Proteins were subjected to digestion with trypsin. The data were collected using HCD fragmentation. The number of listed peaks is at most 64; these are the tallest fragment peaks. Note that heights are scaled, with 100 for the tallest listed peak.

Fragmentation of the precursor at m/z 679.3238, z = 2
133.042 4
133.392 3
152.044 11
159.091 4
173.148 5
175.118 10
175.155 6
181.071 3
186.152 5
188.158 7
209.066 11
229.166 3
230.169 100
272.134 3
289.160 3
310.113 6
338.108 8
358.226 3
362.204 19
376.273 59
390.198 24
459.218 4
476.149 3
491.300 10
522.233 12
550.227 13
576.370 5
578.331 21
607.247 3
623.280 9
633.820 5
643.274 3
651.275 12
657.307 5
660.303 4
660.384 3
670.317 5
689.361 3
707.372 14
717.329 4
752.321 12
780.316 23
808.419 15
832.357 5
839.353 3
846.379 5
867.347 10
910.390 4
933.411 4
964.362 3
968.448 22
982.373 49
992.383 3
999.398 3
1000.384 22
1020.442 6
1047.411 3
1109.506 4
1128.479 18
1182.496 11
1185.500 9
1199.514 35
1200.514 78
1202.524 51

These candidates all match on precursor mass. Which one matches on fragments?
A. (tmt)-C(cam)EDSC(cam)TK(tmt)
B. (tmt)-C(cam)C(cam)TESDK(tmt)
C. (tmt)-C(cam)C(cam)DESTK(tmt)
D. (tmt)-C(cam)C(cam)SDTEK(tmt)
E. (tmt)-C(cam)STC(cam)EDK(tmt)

(tmt)-C(cam)C(cam)TESDK(tmt), labeled B.

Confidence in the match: 0.99
Assigned peaks: 133.042 imm. C(cam), 230.169 tag ion, 362.204 a1, 376.273 y1, 390.198 b1, 491.300 y2, 522.233 a2, 550.227 b2, 578.331 y3, 623.280 a3, 651.275 b3, 670.317 precursor-H2O++, 689.361 y4-H2O, 707.372 y4, 752.321 a4, 780.316 b4, 808.419 y5, 839.353 a5, 867.347 b5, 964.362 b6-H2O, 968.448 y6, 982.373 b6